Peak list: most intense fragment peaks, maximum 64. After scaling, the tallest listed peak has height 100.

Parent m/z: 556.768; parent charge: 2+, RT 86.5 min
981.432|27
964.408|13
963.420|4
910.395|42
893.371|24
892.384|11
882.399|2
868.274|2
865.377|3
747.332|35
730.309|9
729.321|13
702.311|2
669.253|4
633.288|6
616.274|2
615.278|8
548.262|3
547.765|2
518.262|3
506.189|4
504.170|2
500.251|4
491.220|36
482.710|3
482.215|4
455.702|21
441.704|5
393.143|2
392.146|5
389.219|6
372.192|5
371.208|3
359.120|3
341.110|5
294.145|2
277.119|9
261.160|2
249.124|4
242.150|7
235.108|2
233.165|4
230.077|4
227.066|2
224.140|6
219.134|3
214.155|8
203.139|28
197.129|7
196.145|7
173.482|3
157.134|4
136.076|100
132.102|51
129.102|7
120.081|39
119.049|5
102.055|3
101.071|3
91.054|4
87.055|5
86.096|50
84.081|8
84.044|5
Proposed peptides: {"QLFEDNYAL": "almost certain"}
Molecular formula: C51H73N11O17
Calculated monoisotopic mass: 1111.5186 Da
Matched intensity: 81%
Protein: Receptor tyrosine-protein kinase erbB-2 (ERBB2, P04626)
Organism: Homo sapiens
Marked peaks:
  84.04 imm(E-H2O)
  86.10 imm(L/I)
  87.06 imm(N)
  101.07 a1
  102.06 imm(E)
  120.08 imm(F)
  132.10 y1
  136.08 imm(Y)
  203.14 y2
  214.16 a2
  224.14 b2-H2O
  230.08 DN internal
  233.17 LF-CO internal
  235.11 YA internal
  242.15 b2
  249.12 FE-CO internal
  261.16 LF internal
  277.12 FE internal
  341.11 EDN-H2O internal
  359.12 EDN internal
  371.21 b3-H2O
  372.19 b3-NH3
  389.22 b3
  392.15 FED internal
  393.14 DNY internal
  500.25 b4-H2O
  506.19 FEDN internal
  518.26 b4
  547.77 parent-H2O++
  548.26 parent-H2O++ iso1
  615.28 b5-H2O
  633.29 b5
  729.32 b6-H2O
  730.31 b6-NH3
  747.33 b6
  882.40 a7
  892.38 b7-H2O
  893.37 b7-NH3
  910.40 b7
  963.42 b8-H2O
  964.41 b8-NH3
  981.43 b8

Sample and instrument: The sample under study is from Homo sapiens. Conditions of this sample: run type: fraction series; strain: SK-N-MC expressing HLA-A*02:01; material: cells; health: Ewing sarcoma; treatment: interferon gamma; dose: 100 IU/mL; time: 24 h; extract: HLA class I peptides (bb7.2 immunoprecipitation); fraction: 4. Keep in mind that nobody digested this sample with a protease before measuring it. Run on Orbitrap Fusion, fragmented with HCD.